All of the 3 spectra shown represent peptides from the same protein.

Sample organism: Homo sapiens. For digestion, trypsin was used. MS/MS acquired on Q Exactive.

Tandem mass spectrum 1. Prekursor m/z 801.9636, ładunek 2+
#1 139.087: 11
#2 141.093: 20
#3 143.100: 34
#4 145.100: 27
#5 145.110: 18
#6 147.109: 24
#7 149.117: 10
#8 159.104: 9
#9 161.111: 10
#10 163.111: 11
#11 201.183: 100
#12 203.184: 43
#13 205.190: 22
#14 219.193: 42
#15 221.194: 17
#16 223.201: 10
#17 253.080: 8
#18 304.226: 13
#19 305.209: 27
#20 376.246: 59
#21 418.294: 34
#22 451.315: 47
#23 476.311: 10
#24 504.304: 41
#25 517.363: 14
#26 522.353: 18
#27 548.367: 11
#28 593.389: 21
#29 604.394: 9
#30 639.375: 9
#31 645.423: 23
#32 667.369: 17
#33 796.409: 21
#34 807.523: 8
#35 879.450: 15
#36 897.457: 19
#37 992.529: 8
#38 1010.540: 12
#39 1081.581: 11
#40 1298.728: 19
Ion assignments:
- y1+ +K(+304.21), 451.315
- y2+ +A, 522.353
- y3+ +A, 593.389
- y5+ +TI, 807.523
- b1+ +(+304.21)-A, 376.246
- b2+ +Q, 504.304
- b3+ +Y, 667.369
- b4+ +E, 796.409
- b5+ +T, 897.457
- b6+ +I, 1010.540
- b7+ +A, 1081.581
- b5-H2O+, 879.450
- b6-H2O+, 992.529
- a2+, 476.311
- a3+, 639.375
- tag ion, 305.209
Peptide call: (+304.21)-AQYETIAAK(+304.21)
Assignment confidence: confident

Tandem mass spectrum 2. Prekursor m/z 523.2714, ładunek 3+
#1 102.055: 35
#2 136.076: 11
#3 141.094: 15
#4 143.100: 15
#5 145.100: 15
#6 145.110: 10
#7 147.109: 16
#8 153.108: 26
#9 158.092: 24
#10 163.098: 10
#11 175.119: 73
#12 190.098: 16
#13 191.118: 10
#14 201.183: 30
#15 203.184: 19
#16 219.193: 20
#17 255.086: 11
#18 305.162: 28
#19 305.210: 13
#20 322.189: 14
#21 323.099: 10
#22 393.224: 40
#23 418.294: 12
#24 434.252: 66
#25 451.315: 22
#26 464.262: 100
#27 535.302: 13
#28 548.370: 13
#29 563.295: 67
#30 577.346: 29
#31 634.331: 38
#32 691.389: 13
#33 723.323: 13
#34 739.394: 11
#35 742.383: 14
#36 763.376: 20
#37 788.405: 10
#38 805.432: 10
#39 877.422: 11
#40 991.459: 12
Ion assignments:
- y1+ +R, 175.119
- y2+ +F, 322.189
- y3+ +A, 393.224
- y4+ +A, 464.262
- y5+ +L, 577.346
- y6+ +N, 691.389
- y7+ +N, 805.432
- b1+ +(+304.21)-E, 434.252
- b2+ +E, 563.295
- b3+ +A, 634.331
- b4+ +E, 763.376
- b5+ +N, 877.422
- b6+ +N, 991.459
- y1-NH3+, 158.092
- y2-NH3+, 305.162
- y7-NH3+, 788.405
- a2+, 535.302
- immonium E, 102.055
- tag ion, 305.210
Peptide call: (+304.21)-EEAENNLAAFR
Assignment confidence: confident

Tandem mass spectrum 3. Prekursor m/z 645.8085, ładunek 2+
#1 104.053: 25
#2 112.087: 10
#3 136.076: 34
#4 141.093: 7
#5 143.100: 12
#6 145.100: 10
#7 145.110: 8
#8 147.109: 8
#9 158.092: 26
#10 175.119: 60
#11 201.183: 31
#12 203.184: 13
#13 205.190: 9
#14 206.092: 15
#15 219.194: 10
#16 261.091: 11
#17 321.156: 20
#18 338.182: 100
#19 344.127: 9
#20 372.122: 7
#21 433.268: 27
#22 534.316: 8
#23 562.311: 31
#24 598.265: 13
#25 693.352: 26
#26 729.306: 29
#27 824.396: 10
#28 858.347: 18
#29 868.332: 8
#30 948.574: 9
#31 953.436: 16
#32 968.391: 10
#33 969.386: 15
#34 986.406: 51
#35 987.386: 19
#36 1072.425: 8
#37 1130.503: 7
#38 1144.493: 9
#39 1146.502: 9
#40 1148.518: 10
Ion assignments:
- y1+ +R, 175.119
- y2+ +Y, 338.182
- y4+ +ME, 598.265
- y5+ +M, 729.306
- y6+ +E, 858.347
- b1+ +(+304.21)-Q, 433.268
- b2+ +E, 562.311
- b3+ +M, 693.352
- b4+ +M, 824.396
- b5+ +E, 953.436
- y1-NH3+, 158.092
- y2-NH3+, 321.156
- a2+, 534.316
- EM internal, 261.091
- immonium M, 104.053
- immonium R-NH3, 112.087
- immonium Y, 136.076
Peptide call: (+304.21)-QEMMEYR
Assignment confidence: confident

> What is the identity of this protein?
Desmin (DES, P17661).

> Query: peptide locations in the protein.
EEAENNLAAFR (202-212), AQYETIAAK (279-287), QEMMEYR (319-325).

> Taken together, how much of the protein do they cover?
That is 27 of 470 residues, so 6%.